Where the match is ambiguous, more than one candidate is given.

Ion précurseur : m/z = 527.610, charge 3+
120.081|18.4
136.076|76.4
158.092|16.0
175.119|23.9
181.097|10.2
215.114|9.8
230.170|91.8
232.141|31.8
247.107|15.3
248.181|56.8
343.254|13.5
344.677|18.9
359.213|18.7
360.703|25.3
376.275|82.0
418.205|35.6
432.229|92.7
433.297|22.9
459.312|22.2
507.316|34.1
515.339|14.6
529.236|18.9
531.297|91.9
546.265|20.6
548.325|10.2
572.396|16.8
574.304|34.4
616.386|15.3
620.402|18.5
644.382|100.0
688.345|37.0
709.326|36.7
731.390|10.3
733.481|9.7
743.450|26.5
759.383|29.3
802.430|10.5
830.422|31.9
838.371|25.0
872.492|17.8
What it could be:
1. [+229.1629]-SDVLVEYQGEGR (99%)
Modifications: a TMT 6/10/11-plex tag on the N-terminus; Chemical formula: C65[13C]4H110N17[15N]O24; Backbone bonds with an ion: 10 of 11; From protein: N-acetylglucosamine-6-sulfatase (GNS, P15586); Protein positions: 410-421; Precursor neutral mass: 1579.808 Da; Stretches of unproven order: S1-D2
Assigned peaks: 136.08 [Imm-Y]; 158.09 [y1-NH3]; 175.12 [y1]; 181.10 [y3 2+]; 215.11 [y2-NH3]; 230.17 [tag ion]; 232.14 [y2]; 418.21 [y4]; 432.23 [b2]; 529.24 [y5-NH3]; 531.30 [b3]; 546.27 [y5]; 616.39 [a4]; 644.38 [b4]; 709.33 [y6]; 743.45 [b5]; 838.37 [y7]; 872.49 [b6]

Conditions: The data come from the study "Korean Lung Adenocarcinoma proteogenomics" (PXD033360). Sample species: Homo sapiens. Sample details: material: lung tissue; clinical group: never-smoker lung adenocarcinoma without EGFR or ALK alteration; extract: tryptic peptides, high-pH reversed-phase fraction, global proteome; fraction: 18. Protein digestion was performed with trypsin. The mass spectrometer used was Q Exactive, with HCD as the fragmentation method.